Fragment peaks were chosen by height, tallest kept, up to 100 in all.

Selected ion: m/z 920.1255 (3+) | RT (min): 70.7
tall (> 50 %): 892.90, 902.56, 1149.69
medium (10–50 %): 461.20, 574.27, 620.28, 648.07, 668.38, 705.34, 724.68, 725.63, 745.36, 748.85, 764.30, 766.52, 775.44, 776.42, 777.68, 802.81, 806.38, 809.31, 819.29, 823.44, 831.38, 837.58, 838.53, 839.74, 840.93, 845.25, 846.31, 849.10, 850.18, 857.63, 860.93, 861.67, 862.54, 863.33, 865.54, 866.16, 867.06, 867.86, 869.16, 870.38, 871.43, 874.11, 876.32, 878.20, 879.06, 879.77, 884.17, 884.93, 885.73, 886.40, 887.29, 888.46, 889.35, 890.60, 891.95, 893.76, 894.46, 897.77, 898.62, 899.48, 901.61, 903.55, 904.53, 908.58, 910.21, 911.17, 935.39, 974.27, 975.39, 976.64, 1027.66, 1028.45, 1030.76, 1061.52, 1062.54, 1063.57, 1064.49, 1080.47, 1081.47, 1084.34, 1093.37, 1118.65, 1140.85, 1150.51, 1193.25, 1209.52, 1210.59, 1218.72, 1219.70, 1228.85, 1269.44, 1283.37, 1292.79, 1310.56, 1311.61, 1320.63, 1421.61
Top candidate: IRPGINPVMIDELTEC[Carbamidomethyl]NTMLSAQR
Reliability: 99%
PTMs: carbamidomethylation on C16
Elemental formula: C115H196N34O38S3
Monoisotopic mass: 2757.3612 Da
Intensity explained: 25%
Backbone bonds with an ion: 11 of 23
Peaks accounted for: 461.20 y4, 574.27 y5 +L, 705.34 y6 +M, 806.38 y7 +T, 1080.47 y9 +C[Carbamidomethyl]N, 1209.52 y10 +E, 1310.56 y11 +T, 668.38 b12²⁺, 775.44 b14²⁺ +LT, 1027.66 b18²⁺, 1093.37 b19²⁺ +M, 1149.69 b20²⁺ +L, 1193.25 b21²⁺ +S, 1228.85 b22²⁺ +A, 1292.79 b23²⁺ +Q, 1219.70 b22-H2O²⁺, 1081.47 y9 iso1, 1210.59 y10 iso1

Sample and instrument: The proteins had been digested by trypsin. Note that fragmentation was by CID. Fragment m/z values are accurate only to about 0.5.